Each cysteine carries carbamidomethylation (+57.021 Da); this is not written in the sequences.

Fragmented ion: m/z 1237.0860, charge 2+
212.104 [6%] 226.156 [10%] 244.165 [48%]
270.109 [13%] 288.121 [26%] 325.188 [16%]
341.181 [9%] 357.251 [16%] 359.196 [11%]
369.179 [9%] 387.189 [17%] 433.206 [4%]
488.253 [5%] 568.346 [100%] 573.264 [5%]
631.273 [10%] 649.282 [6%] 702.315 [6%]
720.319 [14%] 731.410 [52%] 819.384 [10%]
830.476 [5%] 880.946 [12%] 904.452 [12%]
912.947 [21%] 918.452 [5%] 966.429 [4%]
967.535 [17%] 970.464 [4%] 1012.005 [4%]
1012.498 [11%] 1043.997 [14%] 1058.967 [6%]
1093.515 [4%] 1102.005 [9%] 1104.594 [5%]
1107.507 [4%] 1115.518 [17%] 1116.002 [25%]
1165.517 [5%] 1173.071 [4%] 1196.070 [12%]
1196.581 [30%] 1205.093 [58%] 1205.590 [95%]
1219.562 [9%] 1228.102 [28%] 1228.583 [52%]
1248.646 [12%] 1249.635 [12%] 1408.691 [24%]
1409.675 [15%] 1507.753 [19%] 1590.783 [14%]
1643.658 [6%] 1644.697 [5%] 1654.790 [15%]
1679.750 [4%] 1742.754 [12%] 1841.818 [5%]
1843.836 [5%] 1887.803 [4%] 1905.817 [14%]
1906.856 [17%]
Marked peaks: int. PN = 212.104, y2-H2O = 226.156, y2 = 244.165, b3-H2O = 270.109, b3 = 288.121, int. PNL = 325.188, y3 = 357.251, b4-H2O = 369.179, b4 = 387.189, int. AVFD = 433.206, int. YPNL = 488.253, y5 = 568.346, b6-H2O = 631.273, b6 = 649.282, b7-H2O = 702.315, b7 = 720.319, y6 = 731.410, b8 = 819.384, y7 = 830.476, y16-CH4SO++ = 880.946, y16++ = 912.947, b9 = 966.429, y8 = 967.535, y17++ = 970.464, y18++ = 1043.997, b19++ = 1058.967, y19++ = 1093.515, y9 = 1104.594, b20++ = 1115.518, p-CH4SO++ = 1205.093, p-CH4SO++ iso1 = 1205.590, p-H2O++ = 1228.102, p-NH3++ = 1228.583, y11 = 1248.646, y12 = 1408.691, y13 = 1507.753, y14-CH4SO = 1590.783, y14 = 1654.790, b16 = 1742.754, b17-CH4SO = 1841.818, b17-H2O = 1887.803, b17 = 1905.817
Leading candidate: ESAVFDAVM(ox)VCSGHHVYPNLPK
Estimated confidence: very strong
Other contenders: -
Calculated mass: 2472.1566 Da
Error: +0.3 ppm
Share of listed intensity explained: 79%
From protein: Flavin-containing monooxygenase 3 (FMO3, P31513)
Observed mass: 2472.157 Da
Stretches of unproven order: E1-A3, S12-G13, P18-N19, P21-K22

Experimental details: Organism of origin: Homo sapiens. The sample: method: Q Exactive, LC-MS/MS. The sample was digested using trypsin. Spectra were acquired by HCD fragmentation.